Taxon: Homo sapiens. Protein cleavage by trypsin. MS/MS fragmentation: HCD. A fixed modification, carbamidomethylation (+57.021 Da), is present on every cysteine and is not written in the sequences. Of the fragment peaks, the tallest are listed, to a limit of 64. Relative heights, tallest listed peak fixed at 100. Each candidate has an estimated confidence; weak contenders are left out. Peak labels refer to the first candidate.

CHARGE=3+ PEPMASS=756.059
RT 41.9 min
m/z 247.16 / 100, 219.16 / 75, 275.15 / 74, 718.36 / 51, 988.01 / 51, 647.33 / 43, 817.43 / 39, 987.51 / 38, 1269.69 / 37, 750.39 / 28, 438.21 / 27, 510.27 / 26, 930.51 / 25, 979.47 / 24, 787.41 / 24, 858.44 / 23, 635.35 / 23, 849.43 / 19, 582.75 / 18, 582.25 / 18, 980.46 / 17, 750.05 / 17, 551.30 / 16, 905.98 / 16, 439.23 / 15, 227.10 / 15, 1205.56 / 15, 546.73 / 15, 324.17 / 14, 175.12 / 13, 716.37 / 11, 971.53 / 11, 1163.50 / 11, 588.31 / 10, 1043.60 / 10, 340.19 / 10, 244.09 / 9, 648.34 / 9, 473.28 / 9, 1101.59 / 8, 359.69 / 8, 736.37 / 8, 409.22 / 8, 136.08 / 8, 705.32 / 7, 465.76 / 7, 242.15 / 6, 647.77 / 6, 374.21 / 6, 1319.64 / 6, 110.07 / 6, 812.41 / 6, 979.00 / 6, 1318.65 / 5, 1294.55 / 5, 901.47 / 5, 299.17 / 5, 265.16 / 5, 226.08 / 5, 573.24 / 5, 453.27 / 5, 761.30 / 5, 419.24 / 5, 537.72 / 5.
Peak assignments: 110.07 [Imm-H], 136.08 [Imm-Y], 175.12 [y1], 226.08 [internal NE-H2O], 227.10 [internal EP], 244.09 [internal NE], 265.16 [a2], 275.15 [b2-H2O], 299.17 [internal IGQ], 324.17 [y5++], 340.19 [internal PEL], 359.69 [y6++], 409.22 [y7++], 438.21 [b3-H2O], 439.23 [y3], 453.27 [internal PELL], 465.76 [y8++], 510.27 [y4], 551.30 [b4-H2O], 635.35 [y11++], 647.33 [y5], 716.37 [b12-H2O++], 718.36 [y6], 736.37 [b6-H2O], 750.05 [p-H2O+++], 750.39 [p-NH3+++], 812.41 [y14-NH3++], 817.43 [y7], 849.43 [y15++], 905.98 [y16++], 930.51 [y8], 979.00 [y17-NH3++], 979.47 [b8-H2O], 987.51 [y17++], 988.01 [y17++ M+1], 1043.60 [y9], 1205.56 [b10-H2O], 1269.69 [y11], 1318.65 [b11-H2O], 1319.64 [b11-H2O M+1]
Plausible peptides:
* [Acetyl]-IHYIGQNEPELLVAHAYTR (near certain, 99%)
Mods: acetylation on the N-terminus | Chemical formula: C103H156N28O30 | Protein match: Heme oxygenase 2 (HMOX2, P30519) | Location: 138-156 | Protein's organism: Homo sapiens | Observed mass: 2265.155 Da | Order not fixed by the main ion series: I1-H2, G5-E8, P9-E10, Y17-T18